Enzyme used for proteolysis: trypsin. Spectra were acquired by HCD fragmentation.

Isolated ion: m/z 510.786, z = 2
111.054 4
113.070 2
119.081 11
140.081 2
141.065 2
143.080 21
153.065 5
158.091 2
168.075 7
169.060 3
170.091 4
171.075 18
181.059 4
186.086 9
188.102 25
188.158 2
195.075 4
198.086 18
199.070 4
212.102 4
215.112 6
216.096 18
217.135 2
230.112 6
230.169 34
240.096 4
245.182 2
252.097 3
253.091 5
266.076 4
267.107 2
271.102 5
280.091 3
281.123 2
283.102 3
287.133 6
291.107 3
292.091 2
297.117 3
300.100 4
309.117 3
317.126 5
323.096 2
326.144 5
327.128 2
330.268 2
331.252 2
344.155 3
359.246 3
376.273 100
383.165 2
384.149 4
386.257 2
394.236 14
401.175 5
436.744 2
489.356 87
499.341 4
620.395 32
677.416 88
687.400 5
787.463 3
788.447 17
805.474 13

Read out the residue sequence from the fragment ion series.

The precursor is at m/z 510.786, its charge is 2+, and its neutral mass is 1019.557 Da.

From the C-terminus, the y series, with water plus one proton (19.018) as its origin:
y1 376.273: +357.255 = K(+229.16)
y2 489.356: +113.083 = L/I
y3 620.395: +131.039 = M
y4 677.416: +57.021 = G
y5 805.474: +128.058 = Q
The gap from the last y ion to the whole peptide (MH+) is 215.09, which corresponds to a gap that may be N + T, or Q + S (this step gives no order)

The b series is read from the N-terminus and starts from a proton (1.007):
b2 216.096: +215.089 = a gap that may be N + T, or Q + S (this step gives no order)
b3 344.155: +128.059 = Q
b4 401.175: +57.020 = G
What remains between the final b ion and the whole peptide (MH+, less water)? 601.38 = residues not identified by this step

Sequence with mass gaps: (215.089 Da)QGMLK[TMT6plex]. Each L may be isoleucine.

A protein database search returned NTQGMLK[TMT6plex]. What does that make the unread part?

The gap of 215.089 is NT, calculated 215.091.
The peptide's calculated mass is 1019.564 Da.

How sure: 0.99
Fragment ions: 376.27 y1, 489.36 y2, 620.40 y3, 677.42 y4, 805.47 y5, 216.10 b2, 344.16 b3, 401.18 b4, 359.25 y1-NH3, 788.45 y5-NH3, 198.09 b2-H2O, 199.07 b2-NH3, 326.14 b3-H2O, 327.13 b3-NH3, 383.17 b4-H2O, 384.15 b4-NH3, 188.10 a2, 158.09 int. QG-CO, 186.09 int. QG, 212.10 int. TQ-H2O, 230.11 int. TQ, 287.13 int. TQG, 317.13 int. QGM, 230.17 whole tag